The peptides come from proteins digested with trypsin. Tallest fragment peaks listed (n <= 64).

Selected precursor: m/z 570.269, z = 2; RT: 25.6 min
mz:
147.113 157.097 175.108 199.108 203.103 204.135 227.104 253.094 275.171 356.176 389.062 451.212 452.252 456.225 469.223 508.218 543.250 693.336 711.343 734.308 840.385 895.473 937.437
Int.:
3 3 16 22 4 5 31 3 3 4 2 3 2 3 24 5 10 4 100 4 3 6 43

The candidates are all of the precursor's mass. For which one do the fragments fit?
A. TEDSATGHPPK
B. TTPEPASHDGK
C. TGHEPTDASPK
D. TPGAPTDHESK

Answer: B (TTPEPASHDGK). Ion matches (b and y): 1 for A, 10 for B, 1 for C and 2 for D.

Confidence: confident
Fragment ions: [(147.113, "y1+"), (175.108, "a2+"), (199.108, "int. TP"), (203.103, "b2+"), (204.135, "y2+"), (227.104, "int. PE"), (253.094, "int. HD"), (356.176, "y7++"), (456.225, "y4+"), (469.223, "y9++"), (508.218, "int. PASHD"), (543.250, "y5+"), (693.336, "y7-H2O+"), (711.343, "y7+"), (840.385, "y8+"), (937.437, "y9+")]